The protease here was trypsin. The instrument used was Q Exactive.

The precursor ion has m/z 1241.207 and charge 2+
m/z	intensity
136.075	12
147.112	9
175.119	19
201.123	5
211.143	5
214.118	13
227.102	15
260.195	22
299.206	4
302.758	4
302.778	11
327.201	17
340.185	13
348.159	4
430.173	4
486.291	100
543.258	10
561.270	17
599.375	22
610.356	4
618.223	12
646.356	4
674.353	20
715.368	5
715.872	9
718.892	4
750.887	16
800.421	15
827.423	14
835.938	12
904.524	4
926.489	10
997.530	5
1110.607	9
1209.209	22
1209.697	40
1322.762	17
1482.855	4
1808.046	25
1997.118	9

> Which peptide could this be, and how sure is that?
* AAALSM[Oxidation]IPTKTGAAQ[Deamidated]AVALVIPELK, probability 85%

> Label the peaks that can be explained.
y1 147.112
internal LS 201.123
internal IP 211.143
b3 214.118
internal PE 227.102
y2 260.195
a4 299.206
b4 327.201
internal IPE 340.185
internal LSM[Oxidation] 348.159
y4 486.291
b6-H2O 543.258
b6 561.270
y5 599.375
b7-CH4SO 610.356
a7 646.356
b7 674.353
b15++ 715.368
b16++ 750.887
b17++ 800.421
b18-NH3++ 827.423
b18++ 835.938
y18++ 904.524
y18 1808.046

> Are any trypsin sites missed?
Cleavage was missed after K10, for a total of 1.

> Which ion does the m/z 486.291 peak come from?
m/z 486.291 is y4: the last 4 residues (PELK), charge 1+.

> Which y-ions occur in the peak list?
y1, y2, y4, y5 and y18.

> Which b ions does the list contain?
b3, b4, b6, b7, b15, b16, b17 and b18.